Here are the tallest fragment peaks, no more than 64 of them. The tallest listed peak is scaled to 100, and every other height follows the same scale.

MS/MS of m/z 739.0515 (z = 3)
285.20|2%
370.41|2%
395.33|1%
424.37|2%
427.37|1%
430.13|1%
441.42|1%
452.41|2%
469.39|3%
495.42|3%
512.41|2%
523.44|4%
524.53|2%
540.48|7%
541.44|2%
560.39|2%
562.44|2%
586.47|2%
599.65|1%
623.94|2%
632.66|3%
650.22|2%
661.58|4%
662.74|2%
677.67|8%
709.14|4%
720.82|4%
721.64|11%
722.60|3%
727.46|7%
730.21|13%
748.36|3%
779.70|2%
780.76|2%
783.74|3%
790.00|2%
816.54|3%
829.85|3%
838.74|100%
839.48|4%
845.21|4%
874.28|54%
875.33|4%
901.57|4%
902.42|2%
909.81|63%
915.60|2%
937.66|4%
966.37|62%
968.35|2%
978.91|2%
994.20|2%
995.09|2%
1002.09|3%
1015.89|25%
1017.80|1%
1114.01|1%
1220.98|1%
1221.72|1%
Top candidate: GQVLAAPGSITPHTEFKAEVY
Assignment confidence: 0.99
Modifications: none
Monoisotopic mass: 2214.1321 Da
Mass error: +0.3 ppm
Backbone bonds with an ion: 9 of 20
From protein: Elongation factor Tu (tuf, A6QEK0)
Protein positions: 290-310
Protein's organism: Staphylococcus aureus
Measured neutral mass: 2214.133 Da
Ion assignments:
285.20|2% <unassigned>
370.41|2% <unassigned>
395.33|1% <unassigned>
424.37|2% <unassigned>
427.37|1% <unassigned>
430.13|1% <unassigned>
441.42|1% <unassigned>
452.41|2% <unassigned>
469.39|3% <b5>
495.42|3% <unassigned>
512.41|2% <unassigned>
523.44|4% <unassigned>
524.53|2% <unassigned>
540.48|7% <b6>
541.44|2% <b6 13C>
560.39|2% <unassigned>
562.44|2% <y9(2+)>
586.47|2% <unassigned>
599.65|1% <unassigned>
623.94|2% <unassigned>
632.66|3% <unassigned>
650.22|2% <unassigned>
661.58|4% <y11(2+)>
662.74|2% <unassigned>
677.67|8% <y19(3+)>
709.14|4% <unassigned>
720.82|4% <unassigned>
721.64|11% <b15-18(2+)>
722.60|3% <unassigned>
727.46|7% <unassigned>
730.21|13% <b15(2+)>
748.36|3% <unassigned>
779.70|2% <unassigned>
780.76|2% <unassigned>
783.74|3% <unassigned>
790.00|2% <y14(2+)>
816.54|3% <unassigned>
829.85|3% <unassigned>
838.74|100% <y15(2+)>
839.48|4% <unassigned>
845.21|4% <unassigned>
874.28|54% <y16(2+)>
875.33|4% <unassigned>
901.57|4% <unassigned>
902.42|2% <unassigned>
909.81|63% <y17(2+)>
915.60|2% <unassigned>
937.66|4% <unassigned>
966.37|62% <y18(2+)>
968.35|2% <unassigned>
978.91|2% <unassigned>
994.20|2% <unassigned>
995.09|2% <unassigned>
1002.09|3% <unassigned>
1015.89|25% <y19(2+)>
1017.80|1% <unassigned>
1114.01|1% <unassigned>
1220.98|1% <unassigned>
1221.72|1% <unassigned>

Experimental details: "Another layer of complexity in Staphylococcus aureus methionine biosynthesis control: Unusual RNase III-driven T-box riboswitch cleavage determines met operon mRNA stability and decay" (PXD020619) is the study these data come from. The sample analysed here came from Staphylococcus aureus subsp. aureus str. Newman. Sample details: strain: Newman; material: cells; medium: chemically defined medium without methionine; treatment: methionine addition after methionine deprivation; dose: 10 mM methionine. Proteins were proteolysed with trypsin. MS2 resolution: low (0.5 m/z tolerance).